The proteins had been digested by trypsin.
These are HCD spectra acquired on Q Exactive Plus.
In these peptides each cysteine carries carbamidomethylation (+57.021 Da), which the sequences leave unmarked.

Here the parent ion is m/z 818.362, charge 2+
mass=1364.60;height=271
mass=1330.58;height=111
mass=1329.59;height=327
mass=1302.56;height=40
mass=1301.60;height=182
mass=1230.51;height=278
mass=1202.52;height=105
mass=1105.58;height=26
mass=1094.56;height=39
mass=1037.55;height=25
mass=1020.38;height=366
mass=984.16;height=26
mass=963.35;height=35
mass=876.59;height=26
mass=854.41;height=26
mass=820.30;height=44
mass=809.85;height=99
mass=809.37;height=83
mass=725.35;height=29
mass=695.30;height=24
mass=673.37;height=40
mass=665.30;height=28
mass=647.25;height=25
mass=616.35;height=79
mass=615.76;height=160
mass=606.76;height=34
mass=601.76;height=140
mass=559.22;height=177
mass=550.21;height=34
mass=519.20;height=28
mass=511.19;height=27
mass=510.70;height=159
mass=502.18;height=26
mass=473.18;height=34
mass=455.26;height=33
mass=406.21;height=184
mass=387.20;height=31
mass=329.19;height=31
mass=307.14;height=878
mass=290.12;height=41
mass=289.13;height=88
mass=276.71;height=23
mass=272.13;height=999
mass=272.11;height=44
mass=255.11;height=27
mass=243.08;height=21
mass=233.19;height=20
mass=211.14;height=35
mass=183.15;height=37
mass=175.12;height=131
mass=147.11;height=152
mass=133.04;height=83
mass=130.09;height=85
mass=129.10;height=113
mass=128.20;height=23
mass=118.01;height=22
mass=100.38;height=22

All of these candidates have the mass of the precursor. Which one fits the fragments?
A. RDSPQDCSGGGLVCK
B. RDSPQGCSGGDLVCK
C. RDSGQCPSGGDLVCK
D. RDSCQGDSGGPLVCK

(D)
Matching the b and y ions to the spectrum gives 10 for A, 10 for B, 10 for C and 17 for D.

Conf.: secure, 99%
Fragment annotation: 147.11 = y1; 307.14 = y2; 406.21 = y3; 616.35 = y5; 673.37 = y6; 1364.60 = y13; 272.13 = b2; 519.20 = b4; 647.25 = b5; 963.35 = b9; 1020.38 = b10; 510.70 = b10 2+; 559.22 = b11 2+; 1230.51 = b12; 615.76 = b12 2+; 1329.59 = b13; 665.30 = b13 2+; 129.10 = y1-H2O; 130.09 = y1-NH3; 289.13 = y2-H2O; 290.12 = y2-NH3; 255.11 = b2-NH3; 473.18 = b9-H2O 2+; 502.18 = b10-NH3 2+; 550.21 = b11-H2O 2+; 606.76 = b12-H2O 2+; 1202.52 = a12; 809.37 = precursor-H2O 2+; 809.85 = precursor-NH3 2+; 183.15 = int PL-CO; 211.14 = int PL; 133.04 = imm(C(cam))